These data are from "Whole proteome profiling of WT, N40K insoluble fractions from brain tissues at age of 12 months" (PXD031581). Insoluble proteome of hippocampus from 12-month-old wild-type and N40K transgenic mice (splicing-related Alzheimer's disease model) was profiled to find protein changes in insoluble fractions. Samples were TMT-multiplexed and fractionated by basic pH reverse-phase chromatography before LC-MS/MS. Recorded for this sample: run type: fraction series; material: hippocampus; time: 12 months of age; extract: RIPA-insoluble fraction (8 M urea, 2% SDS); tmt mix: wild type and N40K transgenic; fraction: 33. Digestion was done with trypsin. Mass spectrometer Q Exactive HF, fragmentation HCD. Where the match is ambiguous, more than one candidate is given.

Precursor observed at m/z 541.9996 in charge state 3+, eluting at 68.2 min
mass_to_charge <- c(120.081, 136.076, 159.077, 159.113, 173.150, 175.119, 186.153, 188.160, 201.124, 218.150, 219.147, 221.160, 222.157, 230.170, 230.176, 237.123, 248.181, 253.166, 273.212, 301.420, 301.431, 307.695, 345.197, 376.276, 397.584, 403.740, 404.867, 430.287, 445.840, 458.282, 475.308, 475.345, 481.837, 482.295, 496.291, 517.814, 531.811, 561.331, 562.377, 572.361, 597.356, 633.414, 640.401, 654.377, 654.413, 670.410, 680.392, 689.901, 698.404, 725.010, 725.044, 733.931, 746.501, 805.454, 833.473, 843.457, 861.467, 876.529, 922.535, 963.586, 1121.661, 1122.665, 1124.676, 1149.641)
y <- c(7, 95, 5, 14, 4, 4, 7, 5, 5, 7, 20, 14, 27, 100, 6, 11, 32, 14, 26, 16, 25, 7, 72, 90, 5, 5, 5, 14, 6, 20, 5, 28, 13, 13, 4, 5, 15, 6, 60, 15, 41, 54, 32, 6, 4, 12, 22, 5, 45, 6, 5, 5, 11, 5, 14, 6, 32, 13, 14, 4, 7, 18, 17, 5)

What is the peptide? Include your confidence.
(+229.16)-DLRTYLASVK(+229.16) (prob. 99%)

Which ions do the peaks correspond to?
mz,ion
376.276,y_1
475.345,y_2
562.377,y_3
633.414,y_4
746.501,y_5
640.401,y_9++
345.197,b_1
458.282,b_2
307.695,b_3++
496.291,b_6++
531.811,b_7++
1149.641,b_8
597.356,b_3-NH3
698.404,b_4-NH3
861.467,b_5-NH3
430.287,a_2
159.077,internal AS
136.076,imm Y
230.170,whole tag

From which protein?
Myc box-dependent-interacting protein 1 (Bin1, O08539), residues 64 to 73.

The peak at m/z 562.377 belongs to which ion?
At m/z 562.377 the ion is y_3, which denotes the last 3 residues (SVK), charge 1+.

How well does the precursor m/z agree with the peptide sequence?
The mass error is +0.5 ppm, as the calculated m/z is 541.9993.